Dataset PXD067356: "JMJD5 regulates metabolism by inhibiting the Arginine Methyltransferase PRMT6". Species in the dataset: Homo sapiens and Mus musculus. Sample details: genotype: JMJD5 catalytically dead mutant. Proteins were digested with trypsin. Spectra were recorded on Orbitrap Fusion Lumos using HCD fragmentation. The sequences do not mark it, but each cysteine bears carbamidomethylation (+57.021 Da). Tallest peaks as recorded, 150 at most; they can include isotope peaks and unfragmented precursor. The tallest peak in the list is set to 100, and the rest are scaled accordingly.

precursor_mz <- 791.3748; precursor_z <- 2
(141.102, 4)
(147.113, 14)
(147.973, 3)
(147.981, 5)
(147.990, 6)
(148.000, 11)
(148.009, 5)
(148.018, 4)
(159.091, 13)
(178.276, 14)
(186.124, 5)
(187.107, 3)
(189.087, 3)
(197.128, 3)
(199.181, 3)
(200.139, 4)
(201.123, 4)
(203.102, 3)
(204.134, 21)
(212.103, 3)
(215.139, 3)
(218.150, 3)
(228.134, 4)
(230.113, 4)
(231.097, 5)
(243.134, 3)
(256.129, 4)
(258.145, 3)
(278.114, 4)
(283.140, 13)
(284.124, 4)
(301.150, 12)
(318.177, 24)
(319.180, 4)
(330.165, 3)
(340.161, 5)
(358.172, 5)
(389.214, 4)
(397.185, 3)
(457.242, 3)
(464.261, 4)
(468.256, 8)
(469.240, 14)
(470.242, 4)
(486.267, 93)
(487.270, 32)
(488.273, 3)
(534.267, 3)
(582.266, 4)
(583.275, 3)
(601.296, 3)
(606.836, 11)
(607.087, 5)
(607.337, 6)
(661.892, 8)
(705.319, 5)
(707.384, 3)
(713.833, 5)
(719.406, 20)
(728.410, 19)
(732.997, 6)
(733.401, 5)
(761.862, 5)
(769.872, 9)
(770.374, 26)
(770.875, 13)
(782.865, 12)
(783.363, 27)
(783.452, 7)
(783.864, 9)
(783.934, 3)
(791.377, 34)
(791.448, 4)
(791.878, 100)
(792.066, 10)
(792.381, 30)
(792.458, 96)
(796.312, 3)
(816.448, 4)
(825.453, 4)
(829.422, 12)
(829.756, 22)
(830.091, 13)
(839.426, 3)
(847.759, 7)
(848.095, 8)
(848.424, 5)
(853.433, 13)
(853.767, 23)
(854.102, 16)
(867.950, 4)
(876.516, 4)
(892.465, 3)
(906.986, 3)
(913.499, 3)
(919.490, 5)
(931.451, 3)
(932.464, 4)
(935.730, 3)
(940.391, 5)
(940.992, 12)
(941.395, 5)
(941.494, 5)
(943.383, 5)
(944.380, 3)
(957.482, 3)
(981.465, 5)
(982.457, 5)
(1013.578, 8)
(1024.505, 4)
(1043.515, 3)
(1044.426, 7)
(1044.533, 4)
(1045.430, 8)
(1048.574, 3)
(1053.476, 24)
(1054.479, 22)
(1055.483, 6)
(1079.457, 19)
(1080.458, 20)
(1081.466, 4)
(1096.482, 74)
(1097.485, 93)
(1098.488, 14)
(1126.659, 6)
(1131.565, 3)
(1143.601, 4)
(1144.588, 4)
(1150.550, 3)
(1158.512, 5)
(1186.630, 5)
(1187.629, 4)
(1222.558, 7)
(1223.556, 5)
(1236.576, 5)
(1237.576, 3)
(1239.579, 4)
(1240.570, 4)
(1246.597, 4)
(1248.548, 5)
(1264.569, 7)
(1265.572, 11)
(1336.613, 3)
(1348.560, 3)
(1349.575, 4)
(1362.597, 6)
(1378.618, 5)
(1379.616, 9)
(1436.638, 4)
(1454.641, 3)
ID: [Carbamyl]-LWGDRYFDPANGK 90%
Chemical formula: C72H100N20O21; Calculated mass: 1580.7372 Da; Share of listed intensity explained: 38%; Bond coverage: 8 of 12; Precursor neutral mass: 1580.735 Da; Stretches of unproven order: L1-W2, G3-D4, R5-F7
Peak identities: y1 (147.113), y2 (204.134), y3 (318.177), y4 (389.214), y5 (486.267), y6 (601.296), y6^2+ (301.150), y9^2+ (534.267), y11 (1239.579), b7 (981.465), b8 (1096.482), b10 (1264.569), b11 (1378.618), y2-H2O (186.124), y2-NH3 (187.107), y5-NH3 (469.240), y11-NH3 (1222.558), b8-NH3 (1079.457), a10 (1236.576), precursor-NH3^2+ (782.865), precursor^2+ (791.377), int(PAN) (283.140), int(DPA) (284.124), int(PANG) (340.161), int(DRYF) (582.266), W immonium (159.091), y3 iso1 (319.180), y5-NH3 iso1 (470.242), y5 iso1 (487.270), y5 iso2 (488.273), int(DRYF) iso1 (583.275), b8-NH3 iso1 (1080.458), b8-NH3 iso2 (1081.466), b8 iso1 (1097.485), b8 iso2 (1098.488), y11-NH3 iso1 (1223.556), a10 iso1 (1237.576)